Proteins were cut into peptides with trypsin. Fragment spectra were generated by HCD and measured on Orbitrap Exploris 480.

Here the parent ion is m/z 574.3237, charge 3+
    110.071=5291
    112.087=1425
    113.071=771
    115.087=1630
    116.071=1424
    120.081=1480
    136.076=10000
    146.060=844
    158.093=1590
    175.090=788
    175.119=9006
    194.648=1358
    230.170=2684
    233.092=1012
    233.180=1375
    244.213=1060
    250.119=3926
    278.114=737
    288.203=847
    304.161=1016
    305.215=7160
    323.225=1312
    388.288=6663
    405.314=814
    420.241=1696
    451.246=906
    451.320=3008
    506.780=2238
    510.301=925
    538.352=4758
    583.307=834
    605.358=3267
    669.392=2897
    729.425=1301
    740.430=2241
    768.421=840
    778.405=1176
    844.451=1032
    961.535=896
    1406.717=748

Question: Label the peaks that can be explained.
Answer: 136.076 (Imm-Y); 250.119 (a2); 278.114 (b2); 305.215 (tag ion); 451.320 (y1); 538.352 (y2); 583.307 (b8-18^2+); 605.358 (int K[TMTpro]GD); 669.392 (y3); 740.430 (y4); 768.421 (int YK[TMTpro]GD)

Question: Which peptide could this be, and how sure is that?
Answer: NYK[TMTpro]GDVAMSK[TMTpro]
Assignment confidence: 99%

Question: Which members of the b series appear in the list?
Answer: b2.

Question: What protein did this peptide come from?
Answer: AP-1 complex subunit mu-2 (AP1M2, Q9Y6Q5), residues 20 to 29.